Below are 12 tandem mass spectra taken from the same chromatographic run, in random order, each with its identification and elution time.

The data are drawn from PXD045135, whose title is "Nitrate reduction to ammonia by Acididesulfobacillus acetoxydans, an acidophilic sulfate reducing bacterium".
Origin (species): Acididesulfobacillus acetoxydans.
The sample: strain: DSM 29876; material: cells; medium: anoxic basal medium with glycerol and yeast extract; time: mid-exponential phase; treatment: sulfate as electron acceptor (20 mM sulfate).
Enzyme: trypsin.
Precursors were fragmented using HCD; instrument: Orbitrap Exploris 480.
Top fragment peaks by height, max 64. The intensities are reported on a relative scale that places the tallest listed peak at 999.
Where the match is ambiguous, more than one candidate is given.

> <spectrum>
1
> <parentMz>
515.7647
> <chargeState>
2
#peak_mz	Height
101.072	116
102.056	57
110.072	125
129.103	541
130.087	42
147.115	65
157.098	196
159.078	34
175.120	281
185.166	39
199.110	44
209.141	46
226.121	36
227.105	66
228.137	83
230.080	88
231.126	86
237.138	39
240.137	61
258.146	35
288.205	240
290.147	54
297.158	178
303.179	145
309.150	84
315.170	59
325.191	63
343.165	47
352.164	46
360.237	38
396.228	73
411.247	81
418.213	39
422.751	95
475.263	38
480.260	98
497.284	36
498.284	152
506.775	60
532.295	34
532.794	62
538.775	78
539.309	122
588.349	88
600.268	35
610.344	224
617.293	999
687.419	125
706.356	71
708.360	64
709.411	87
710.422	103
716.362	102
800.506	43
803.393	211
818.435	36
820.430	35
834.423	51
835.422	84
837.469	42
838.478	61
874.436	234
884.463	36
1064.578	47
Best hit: GVASVPTEDR [0.99]
Peak identities:
y_5	617.293
a_2	129.103
y_1	175.120
y_8	874.436
y_7	803.393
b_2	157.098
b_4-H2O	297.158
y_6	716.362
y_5^2+	309.150
b_3	228.137
b_5-H2O	396.228
int(VAS-H2O)	240.137
b_4	315.170
E immonium	102.056
y_2	290.147
int(PT)	199.110
int(VAS)	258.146
y_5-NH3	600.268
int(AS)	159.078
Likely co-fragmented peptide: KHVDPEQVAQHVR (3+, m/z 514.95): y_3 411.247, b_4 480.260, y_4 539.309, y_5 610.344, b_6 706.356, y_6 709.411, y_7 837.469
RT: 9.7 min

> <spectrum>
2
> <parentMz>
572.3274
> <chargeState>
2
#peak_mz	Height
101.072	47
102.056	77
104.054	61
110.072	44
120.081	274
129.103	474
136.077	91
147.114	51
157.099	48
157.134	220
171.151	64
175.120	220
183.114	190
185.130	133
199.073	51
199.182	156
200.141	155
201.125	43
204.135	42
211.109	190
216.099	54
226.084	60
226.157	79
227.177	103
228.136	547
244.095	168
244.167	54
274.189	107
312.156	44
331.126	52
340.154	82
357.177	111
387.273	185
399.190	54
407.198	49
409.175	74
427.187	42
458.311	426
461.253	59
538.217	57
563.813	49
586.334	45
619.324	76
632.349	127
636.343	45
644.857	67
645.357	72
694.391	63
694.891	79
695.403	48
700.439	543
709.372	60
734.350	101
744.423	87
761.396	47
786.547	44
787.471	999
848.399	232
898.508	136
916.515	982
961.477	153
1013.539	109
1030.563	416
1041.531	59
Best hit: LNESELALVR [0.99]
Peak identities:
y_7	787.471
y_8	916.515
b_2	228.136
y_6	700.439
y_4	458.311
y_9	1030.563
y_1	175.120
b_2-NH3	211.109
y_3	387.273
int(NE)	244.095
a_2	200.141
y_8-H2O	898.508
b_3	357.177
y_9-NH3	1013.539
y_2	274.189
b_3-NH3	340.154
E immonium	102.056
int(NE-H2O)	226.084
int(NE-CO)	216.099
int(NES)	331.126
p-NH3^2+	563.813
b_4-NH3	427.187
Likely co-fragmented peptide: ALLNDSAWAGK (2+, m/z 573.30): y_1 147.114, b_2 185.130, y_2 204.135, y_4 461.253, y_6 619.324, y_7 734.350, y_8 848.399, y_9 961.477
RT: 23.9 min

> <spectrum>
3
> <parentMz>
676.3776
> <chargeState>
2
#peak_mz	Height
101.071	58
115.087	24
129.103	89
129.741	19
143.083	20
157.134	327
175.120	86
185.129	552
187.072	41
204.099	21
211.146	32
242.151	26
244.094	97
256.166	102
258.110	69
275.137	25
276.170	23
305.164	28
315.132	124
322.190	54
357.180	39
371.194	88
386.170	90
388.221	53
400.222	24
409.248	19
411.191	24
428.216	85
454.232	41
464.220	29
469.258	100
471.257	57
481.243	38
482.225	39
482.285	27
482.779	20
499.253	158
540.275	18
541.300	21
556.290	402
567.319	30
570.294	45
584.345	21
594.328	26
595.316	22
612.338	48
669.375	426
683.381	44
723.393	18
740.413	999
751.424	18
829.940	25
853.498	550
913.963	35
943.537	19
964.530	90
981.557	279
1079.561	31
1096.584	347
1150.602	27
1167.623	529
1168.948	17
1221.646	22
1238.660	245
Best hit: IAADQLALSFFR [0.99]
Peak identities:
y_6	740.413
b_2	185.129
y_7	853.498
y_10	1167.623
y_5	669.375
y_4	556.290
y_9	1096.584
a_2	157.134
y_8	981.557
y_11	1238.660
b_5	499.253
int(ADQ)	315.132
b_3	256.166
y_3	469.258
int(DQ)	244.094
y_8-NH3	964.530
int(AADQ)	386.170
b_4	371.194
y_1	175.120
int(ADQL)	428.216
int(AAD)	258.110
Q immonium	101.071
a_5	471.257
y_2	322.190
b_6	612.338
b_7	683.381
int(AD)	187.072
b_5-NH3	482.225
int(DQL)	357.180
b_5-H2O	481.243
y_9-NH3	1079.561
y_2-NH3	305.164
y_10-NH3	1150.602
int(QL)	242.151
b_6-H2O	594.328
int(AA-CO)	115.087
b_6-NH3	595.316
a_6	584.345
int(AA)	143.083
y_6-NH3	723.393
RT: 41.2 min

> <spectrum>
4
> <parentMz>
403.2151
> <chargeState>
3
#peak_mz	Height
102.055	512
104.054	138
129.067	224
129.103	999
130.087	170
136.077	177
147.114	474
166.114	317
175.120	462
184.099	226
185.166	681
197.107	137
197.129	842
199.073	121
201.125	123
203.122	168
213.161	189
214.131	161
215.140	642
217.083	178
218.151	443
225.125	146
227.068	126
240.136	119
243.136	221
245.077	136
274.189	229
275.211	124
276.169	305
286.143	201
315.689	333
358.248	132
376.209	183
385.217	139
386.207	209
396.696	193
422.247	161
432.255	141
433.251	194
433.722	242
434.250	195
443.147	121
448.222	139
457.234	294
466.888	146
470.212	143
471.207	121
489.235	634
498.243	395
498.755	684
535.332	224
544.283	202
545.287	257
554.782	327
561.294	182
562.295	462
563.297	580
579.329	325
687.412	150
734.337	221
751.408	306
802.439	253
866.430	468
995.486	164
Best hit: VLEDSEIM(+15.99)KK [0.99]
Peak identities:
y_1-H2O	129.103
a_2	185.166
y_8-H2O^2+	489.235
E immonium	102.055
y_1	147.114
y_7	866.430
y_8^2+	498.243
y_9^2+	554.782
y_6	751.408
b_4	457.234
y_7-CH4SO	802.439
y_7^2+	433.722
y_4	535.332
b_2	213.161
y_6^2+	376.209
y_1-NH3	130.087
y_8	995.486
y_3	422.247
y_6-CH4SO	687.412
M immonium	104.054
y_3-CH4SO	358.248
y_2	275.211
RT: 8.1 min

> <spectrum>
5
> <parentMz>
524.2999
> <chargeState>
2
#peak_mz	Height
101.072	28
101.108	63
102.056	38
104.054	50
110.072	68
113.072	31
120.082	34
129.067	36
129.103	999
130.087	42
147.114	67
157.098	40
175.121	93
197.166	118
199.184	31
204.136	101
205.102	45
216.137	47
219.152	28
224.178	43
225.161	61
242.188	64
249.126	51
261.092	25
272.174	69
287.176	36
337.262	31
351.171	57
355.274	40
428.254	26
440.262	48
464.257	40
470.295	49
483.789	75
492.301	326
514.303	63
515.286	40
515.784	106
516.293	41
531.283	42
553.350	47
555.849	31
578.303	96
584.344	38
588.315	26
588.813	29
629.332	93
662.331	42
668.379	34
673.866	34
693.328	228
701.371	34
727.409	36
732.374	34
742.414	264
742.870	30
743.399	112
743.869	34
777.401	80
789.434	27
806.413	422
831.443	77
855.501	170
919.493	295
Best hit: KLIDNLM(+15.99)GK [0.99]
Peak identities:
y_1-H2O	129.103
y_7	806.413
p-CH4SO^2+	492.301
y_8	919.493
y_7-CH4SO	742.414
y_6	693.328
y_8-CH4SO	855.501
p-NH3^2+	515.784
y_2	204.136
y_5	578.303
y_6-CH4SO	629.332
y_1	147.114
b_2	242.188
y_5-CH4SO	514.303
a_1	101.108
b_2-NH3	225.161
y_3	351.171
M immonium	104.054
b_4	470.295
b_2-H2O	224.178
y_1-NH3	130.087
b_3	355.274
p-H2O^2+	515.286
y_4	464.257
b_5	584.344
y_3-CH4SO	287.176
b_3-H2O	337.262
RT: 12.4 min

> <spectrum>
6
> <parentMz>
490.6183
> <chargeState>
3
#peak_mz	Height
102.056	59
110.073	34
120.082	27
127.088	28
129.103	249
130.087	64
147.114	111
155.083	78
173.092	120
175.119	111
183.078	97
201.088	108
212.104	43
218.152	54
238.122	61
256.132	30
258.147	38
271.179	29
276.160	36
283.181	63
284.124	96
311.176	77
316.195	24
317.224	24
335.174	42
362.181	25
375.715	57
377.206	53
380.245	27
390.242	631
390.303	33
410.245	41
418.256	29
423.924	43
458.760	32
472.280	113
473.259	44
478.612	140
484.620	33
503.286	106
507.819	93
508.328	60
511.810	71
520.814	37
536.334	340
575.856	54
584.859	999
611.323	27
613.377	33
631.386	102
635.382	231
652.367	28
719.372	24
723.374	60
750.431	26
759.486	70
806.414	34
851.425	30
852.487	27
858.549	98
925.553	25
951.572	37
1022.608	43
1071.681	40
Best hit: EATPGGVVKKGEVAK [0.99]
Peak identities:
y_12^2+	584.859
y_12^3+	390.242
y_11^2+	536.334
y_1-H2O	129.103
y_13^2+	635.382
a_2	173.092
y_1	147.114
b_2	201.088
y_5	503.286
y_6	631.386
y_8	858.549
b_2-H2O	183.078
b_3-H2O	284.124
y_10^2+	507.819
int(PG)	155.083
int(PGGV)	311.176
y_7	759.486
y_1-NH3	130.087
int(TPG-H2O)	238.122
a_1	102.056
y_2	218.152
y_12-H2O^2+	575.856
y_13^3+	423.924
int(PGG)	212.104
int(PGGVV)	410.245
y_11	1071.681
p-H2O^3+	484.620
y_6-H2O	613.377
int(TPG)	256.132
int(PG-CO)	127.088
y_7^2+	380.245
y_6^2+	316.195
y_3	317.224
RT: 6.0 min

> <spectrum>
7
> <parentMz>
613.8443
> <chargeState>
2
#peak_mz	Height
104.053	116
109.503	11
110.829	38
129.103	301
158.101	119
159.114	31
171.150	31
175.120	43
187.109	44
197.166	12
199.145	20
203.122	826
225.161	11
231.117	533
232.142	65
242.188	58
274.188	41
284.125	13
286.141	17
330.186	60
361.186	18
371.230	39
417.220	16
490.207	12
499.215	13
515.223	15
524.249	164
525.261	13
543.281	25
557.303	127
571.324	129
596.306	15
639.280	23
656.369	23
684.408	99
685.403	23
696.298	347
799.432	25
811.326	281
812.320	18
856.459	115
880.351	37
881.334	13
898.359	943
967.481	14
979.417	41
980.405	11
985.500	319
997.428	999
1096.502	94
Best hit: LKEGDIPAEVR [0.99]
Peak identities:
y_9	985.500
y_5	571.324
y_10^2+	557.303
y_8	856.459
y_6	684.408
b_2	242.188
y_1	175.120
y_2	274.188
b_3	371.230
y_7	799.432
b_5	543.281
b_6	656.369
y_9-H2O	967.481
b_2-NH3	225.161
Likely co-fragmented peptide: MVVSDGDYEGR (2+, m/z 614.27): b_2 231.117, y_2 232.142, b_3 330.186, y_3 361.186, b_4 417.220, y_4 524.249, y_5 639.280, y_6 696.298, y_7 811.326, y_8 898.359, y_9 997.428, y_10 1096.502
RT: 13.6 min

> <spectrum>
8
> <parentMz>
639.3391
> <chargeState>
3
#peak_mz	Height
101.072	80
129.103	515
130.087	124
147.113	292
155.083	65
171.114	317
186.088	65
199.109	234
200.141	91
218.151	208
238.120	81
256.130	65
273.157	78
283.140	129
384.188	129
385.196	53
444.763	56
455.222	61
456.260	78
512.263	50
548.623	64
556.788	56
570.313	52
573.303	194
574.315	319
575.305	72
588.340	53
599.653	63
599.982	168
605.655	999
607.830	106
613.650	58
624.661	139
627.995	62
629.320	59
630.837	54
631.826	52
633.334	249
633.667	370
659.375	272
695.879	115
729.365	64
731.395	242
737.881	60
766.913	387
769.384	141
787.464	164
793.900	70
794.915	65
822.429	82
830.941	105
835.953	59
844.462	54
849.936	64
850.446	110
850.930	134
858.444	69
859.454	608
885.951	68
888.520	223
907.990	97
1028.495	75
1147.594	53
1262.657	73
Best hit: TPGQAAKDMQTKAEQLAK [0.99]
Peak identities:
y_17^3+	605.655
y_16^2+	859.454
y_1-H2O	129.103
y_14^2+	766.913
p-NH3^3+	633.667
y_10^2+	574.315
a_2	171.114
y_1	147.113
y_6	659.375
p-H2O^3+	633.334
y_13^2+	731.395
b_2	199.109
y_8	888.520
y_2	218.151
y_16^3+	573.303
y_7	787.464
b_8	769.384
y_16-NH3^2+	850.930
int(PGQ)	283.140
b_4	384.188
y_1-NH3	130.087
y_12^2+	695.879
y_16-H2O^2+	850.446
y_15^2+	830.941
y_17^2+	907.990
y_2-H2O	200.141
y_15-NH3^2+	822.429
b_3-H2O	238.120
Q immonium	101.072
b_10	1028.495
y_11	1262.657
b_3	256.130
int(GQ)	186.088
int(PG)	155.083
b_16^2+	849.936
b_14^2+	729.365
b_5	455.222
b_12^2+	629.320
y_8^2+	444.763
y_5	588.340
b_8^2+	385.196
y_11^2+	631.826
RT: 18.6 min

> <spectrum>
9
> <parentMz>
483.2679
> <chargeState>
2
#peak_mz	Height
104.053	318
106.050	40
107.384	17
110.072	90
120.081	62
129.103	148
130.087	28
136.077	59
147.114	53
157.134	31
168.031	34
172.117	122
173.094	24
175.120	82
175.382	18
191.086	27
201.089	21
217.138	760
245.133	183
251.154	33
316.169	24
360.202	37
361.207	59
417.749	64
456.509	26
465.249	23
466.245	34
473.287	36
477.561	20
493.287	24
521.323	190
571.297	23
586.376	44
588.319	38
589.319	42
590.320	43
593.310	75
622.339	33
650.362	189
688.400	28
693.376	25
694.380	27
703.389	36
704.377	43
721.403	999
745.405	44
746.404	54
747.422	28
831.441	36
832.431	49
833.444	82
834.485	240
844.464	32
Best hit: MLAEFRAK [0.99]
Peak identities:
y_6	721.403
a_2	217.138
M immonium	104.053
y_7	834.485
y_4	521.323
y_5	650.362
b_2	245.133
y_1-H2O	129.103
y_7^2+	417.749
F immonium	120.081
y_6^2+	361.207
y_1	147.114
y_6-NH3	704.377
y_6-H2O	703.389
y_1-NH3	130.087
int(AE-CO)	173.094
b_3	316.169
int(AE)	201.089
RT: 13.1 min

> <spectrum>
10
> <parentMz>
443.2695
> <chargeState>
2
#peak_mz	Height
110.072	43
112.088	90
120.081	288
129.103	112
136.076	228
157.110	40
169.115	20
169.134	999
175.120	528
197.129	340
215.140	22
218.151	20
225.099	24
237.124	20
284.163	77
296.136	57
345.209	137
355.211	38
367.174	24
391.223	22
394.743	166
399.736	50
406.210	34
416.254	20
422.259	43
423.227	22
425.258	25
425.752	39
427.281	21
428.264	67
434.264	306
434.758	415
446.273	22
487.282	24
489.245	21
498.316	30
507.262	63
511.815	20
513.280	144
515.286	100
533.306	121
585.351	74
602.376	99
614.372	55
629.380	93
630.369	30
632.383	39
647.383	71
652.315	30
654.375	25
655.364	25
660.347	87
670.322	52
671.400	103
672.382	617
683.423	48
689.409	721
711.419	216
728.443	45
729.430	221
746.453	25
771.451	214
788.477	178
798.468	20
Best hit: TLGRVPSR [0.90]
Peak identities:
y_1	175.120
p-NH3^2+	434.758
b_2-H2O	197.129
p-H2O^2+	434.264
b_7	711.419
y_6	671.400
R-NH3 immonium	112.088
int(VPS)	284.163
b_4	428.264
y_5	614.372
a_7	683.423
y_1-H2O	157.110
y_6-NH3	654.375
b_2	215.140
Likely co-fragmented peptide: NKYTYFASHAK (3+, m/z 443.89): y_2 218.151, y_3 355.211, b_3 406.210, b_4 507.262, y_5 513.280, y_6 660.347, b_5 670.322
RT: 11.1 min

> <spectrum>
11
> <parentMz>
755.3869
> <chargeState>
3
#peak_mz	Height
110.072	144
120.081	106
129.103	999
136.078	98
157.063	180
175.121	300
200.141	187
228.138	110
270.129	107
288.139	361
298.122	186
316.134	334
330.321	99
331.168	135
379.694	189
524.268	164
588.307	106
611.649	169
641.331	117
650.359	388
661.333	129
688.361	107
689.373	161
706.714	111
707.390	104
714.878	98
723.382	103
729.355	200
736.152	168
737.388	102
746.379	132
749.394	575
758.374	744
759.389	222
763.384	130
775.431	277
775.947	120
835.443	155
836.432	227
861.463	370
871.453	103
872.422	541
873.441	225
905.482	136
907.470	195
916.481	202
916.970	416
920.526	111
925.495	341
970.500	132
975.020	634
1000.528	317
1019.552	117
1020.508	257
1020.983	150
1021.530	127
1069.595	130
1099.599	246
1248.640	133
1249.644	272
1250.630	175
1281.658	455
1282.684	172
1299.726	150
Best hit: EWVQGDHLTVVKNPHYWR [0.99]
Peak identities:
y_5	758.374
y_16^2+	975.020
p-H2O^3+	749.394
y_6	872.422
y_15-NH3^2+	916.970
y_10^2+	650.359
y_14^2+	861.463
a_2	288.139
y_15^2+	925.495
b_2	316.134
y_7	1000.528
y_1	175.121
y_12^2+	775.431
y_8	1099.599
y_15-H2O^2+	916.481
y_5^2+	379.694
int(VQ-CO)	200.141
b_2-H2O	298.122
y_10-NH3	1282.684
y_3	524.268
y_10	1299.726
H immonium	110.072
y_4^2+	331.168
y_4	661.333
int(VQ)	228.138
b_12-NH3^2+	688.361
Y immonium	136.078
RT: 23.5 min

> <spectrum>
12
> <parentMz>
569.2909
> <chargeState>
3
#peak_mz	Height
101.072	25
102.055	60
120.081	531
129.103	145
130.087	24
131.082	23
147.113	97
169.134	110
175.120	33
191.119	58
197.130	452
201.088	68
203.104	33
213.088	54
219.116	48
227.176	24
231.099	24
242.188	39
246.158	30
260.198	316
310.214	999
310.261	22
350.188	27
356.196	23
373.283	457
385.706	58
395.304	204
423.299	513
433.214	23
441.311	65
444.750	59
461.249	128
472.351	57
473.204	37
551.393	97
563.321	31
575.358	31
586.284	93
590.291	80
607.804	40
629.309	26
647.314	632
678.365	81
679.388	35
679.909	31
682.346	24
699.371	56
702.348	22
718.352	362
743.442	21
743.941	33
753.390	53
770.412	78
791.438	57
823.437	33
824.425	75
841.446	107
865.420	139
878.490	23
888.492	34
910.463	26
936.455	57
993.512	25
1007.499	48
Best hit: TEQNLLAAFAGESQAR [0.99]
Peak identities:
y_6	647.314
F immonium	120.081
y_7	718.352
y_8	865.420
y_4	461.249
b_8	841.446
b_5	586.284
y_5	590.291
b_7	770.412
b_8-NH3	824.425
E immonium	102.055
y_9	936.455
b_6	699.371
b_2-H2O	213.088
y_10	1007.499
b_4	473.204
b_8-H2O	823.437
y_1	175.120
a_2	203.104
y_2	246.158
y_6-H2O	629.309
Q immonium	101.072
b_6-NH3	682.346
b_2	231.099
int(QNL)	356.196
y_8^2+	433.214
RT: 32.7 min